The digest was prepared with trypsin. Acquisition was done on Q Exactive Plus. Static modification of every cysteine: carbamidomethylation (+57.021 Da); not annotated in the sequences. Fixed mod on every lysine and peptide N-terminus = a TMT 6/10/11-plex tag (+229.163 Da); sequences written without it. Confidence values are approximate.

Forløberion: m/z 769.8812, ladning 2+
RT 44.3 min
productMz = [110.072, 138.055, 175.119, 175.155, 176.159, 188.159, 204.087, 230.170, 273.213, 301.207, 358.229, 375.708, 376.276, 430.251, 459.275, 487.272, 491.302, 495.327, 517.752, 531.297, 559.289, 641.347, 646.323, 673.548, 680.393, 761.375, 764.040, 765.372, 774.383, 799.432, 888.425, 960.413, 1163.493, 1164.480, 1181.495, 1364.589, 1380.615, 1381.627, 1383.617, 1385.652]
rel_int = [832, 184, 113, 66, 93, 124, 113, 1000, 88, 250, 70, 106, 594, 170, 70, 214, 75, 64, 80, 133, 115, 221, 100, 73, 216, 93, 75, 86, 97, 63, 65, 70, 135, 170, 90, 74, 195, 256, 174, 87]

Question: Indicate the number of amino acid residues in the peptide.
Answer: It has 10 residues.

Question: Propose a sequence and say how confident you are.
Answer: AEESGANCDK
Confidence: near certain, 99%
Next best: nothing close

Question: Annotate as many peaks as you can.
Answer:
y1 +K 376.276
y2 +D 491.302
y4 +NC 765.372
b1 +A 301.207
b2 +E 430.251
b3 +E 559.289
b4 +S 646.323
b6 +GA 774.383
b7 +N 888.425
b9 +CD 1163.493
a1 273.213
a3 531.297
cleaved tag 230.170

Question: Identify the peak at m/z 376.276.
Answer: The signal at m/z 376.276 is annotated y1: the last residue (K), charge 1+.

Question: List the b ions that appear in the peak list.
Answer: b1, b2, b3, b4, b6, b7 and b9.

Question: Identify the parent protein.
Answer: Albumin (ALB, P49822), residues 79 to 88.

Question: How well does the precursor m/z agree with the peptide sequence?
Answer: The theoretical m/z is 769.8797, which gives an error of +2.0 ppm.